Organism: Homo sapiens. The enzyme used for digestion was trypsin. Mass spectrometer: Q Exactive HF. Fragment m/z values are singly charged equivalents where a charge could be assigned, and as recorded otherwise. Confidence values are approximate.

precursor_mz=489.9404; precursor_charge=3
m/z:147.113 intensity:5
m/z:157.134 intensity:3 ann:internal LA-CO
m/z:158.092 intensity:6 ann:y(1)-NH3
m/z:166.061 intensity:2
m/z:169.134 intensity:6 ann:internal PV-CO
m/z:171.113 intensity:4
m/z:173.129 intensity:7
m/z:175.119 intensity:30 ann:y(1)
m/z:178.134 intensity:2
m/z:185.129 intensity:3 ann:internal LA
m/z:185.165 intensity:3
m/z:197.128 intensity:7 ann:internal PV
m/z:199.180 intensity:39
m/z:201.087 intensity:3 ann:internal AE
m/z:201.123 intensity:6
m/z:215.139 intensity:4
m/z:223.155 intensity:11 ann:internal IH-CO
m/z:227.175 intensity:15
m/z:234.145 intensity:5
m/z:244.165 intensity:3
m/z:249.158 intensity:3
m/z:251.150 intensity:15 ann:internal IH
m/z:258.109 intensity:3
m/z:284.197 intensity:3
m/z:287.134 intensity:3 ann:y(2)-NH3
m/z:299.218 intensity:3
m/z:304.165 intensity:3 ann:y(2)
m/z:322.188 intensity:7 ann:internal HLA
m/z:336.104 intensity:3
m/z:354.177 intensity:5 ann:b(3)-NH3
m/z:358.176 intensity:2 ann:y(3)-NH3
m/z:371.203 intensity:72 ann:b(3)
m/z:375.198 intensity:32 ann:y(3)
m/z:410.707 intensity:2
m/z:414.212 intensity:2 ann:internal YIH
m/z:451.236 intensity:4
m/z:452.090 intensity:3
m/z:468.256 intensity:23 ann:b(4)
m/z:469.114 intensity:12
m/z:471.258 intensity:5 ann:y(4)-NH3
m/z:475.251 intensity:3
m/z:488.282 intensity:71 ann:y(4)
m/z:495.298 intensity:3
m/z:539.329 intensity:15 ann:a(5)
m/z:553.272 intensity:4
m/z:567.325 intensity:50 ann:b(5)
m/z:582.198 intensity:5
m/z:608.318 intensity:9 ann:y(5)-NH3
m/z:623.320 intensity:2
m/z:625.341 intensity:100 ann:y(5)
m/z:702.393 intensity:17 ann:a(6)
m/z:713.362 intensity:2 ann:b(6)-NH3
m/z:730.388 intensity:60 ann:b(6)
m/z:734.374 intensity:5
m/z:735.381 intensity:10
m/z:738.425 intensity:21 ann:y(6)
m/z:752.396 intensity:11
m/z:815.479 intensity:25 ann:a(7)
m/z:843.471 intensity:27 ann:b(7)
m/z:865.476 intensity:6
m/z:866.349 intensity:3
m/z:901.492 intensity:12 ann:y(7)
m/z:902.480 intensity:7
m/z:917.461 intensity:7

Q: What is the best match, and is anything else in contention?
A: RVDPVYIHLAER (prob. 99%)

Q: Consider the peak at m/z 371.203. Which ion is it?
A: It is b(3) at m/z 371.203: the first 3 residues (RVD), charge 1+.

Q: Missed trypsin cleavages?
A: Yes: after R1 (1 in all).

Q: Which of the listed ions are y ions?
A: y1, y2, y3, y4, y5, y6 and y7.